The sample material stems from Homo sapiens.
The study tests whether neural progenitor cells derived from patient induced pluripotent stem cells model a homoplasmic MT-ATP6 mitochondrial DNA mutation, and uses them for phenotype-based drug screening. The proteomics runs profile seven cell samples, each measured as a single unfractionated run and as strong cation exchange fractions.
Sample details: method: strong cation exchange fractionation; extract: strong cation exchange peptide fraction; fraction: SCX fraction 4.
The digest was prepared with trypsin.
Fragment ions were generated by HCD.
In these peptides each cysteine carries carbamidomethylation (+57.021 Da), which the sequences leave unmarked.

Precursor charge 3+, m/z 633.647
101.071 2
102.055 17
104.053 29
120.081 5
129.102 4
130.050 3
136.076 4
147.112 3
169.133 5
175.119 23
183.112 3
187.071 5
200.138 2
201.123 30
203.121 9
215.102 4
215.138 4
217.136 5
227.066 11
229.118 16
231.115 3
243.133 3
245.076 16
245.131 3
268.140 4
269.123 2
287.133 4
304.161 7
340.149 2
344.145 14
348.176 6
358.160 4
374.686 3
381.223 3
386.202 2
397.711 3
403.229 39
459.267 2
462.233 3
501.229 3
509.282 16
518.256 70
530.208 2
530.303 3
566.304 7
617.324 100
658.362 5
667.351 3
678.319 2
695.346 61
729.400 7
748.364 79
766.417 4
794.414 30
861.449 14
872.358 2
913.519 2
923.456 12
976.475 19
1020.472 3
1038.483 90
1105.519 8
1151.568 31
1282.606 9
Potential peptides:
#1 (pyro)-QRLQGEVEDLMVDVER [99%]
Modifications: cyclisation to pyroglutamate on the N-terminus
Elemental formula: C79H131N23O29S
Calculated mass: 1897.9204 Da
Share of listed intensity explained: 93%
Bond coverage: 14 of 15
Protein match: Myosin-3 (MYH3, P11055)
Position in protein: 1420-1435
Taxon: Homo sapiens
Order taken from the database: Q1-R2
Peaks accounted for:
617.32: y5
1038.48: b9
748.36: y6
518.26: y4
695.35: b6
403.23: y3
1151.57: b10
794.41: b7
201.12: EV-28 internal
104.05: M immonium
175.12: y1
976.48: y8
102.06: E immonium
245.08: ED internal
509.28: b4
229.12: EV internal
344.15: VED internal
861.45: y7
923.46: b8
227.07: ED-18 internal
1282.61: b11
203.12: MV-28 internal
1105.52: y9
566.30: b5
304.16: y2
348.18: b6^2
217.14: LM-28 internal
187.07: GE internal
287.13: y2-17
766.42: a7
215.10: VD internal
268.14: b2
358.16: EVE internal
231.12: MV internal
667.35: a6
381.22: b3
462.23: b8^2
397.71: b7^2
374.69: y6^2
245.13: LM internal
501.23: y4-17
1020.47: b9-18
386.20: y3-17
101.07: Q immonium
678.32: b6-17
340.15: EVE-18 internal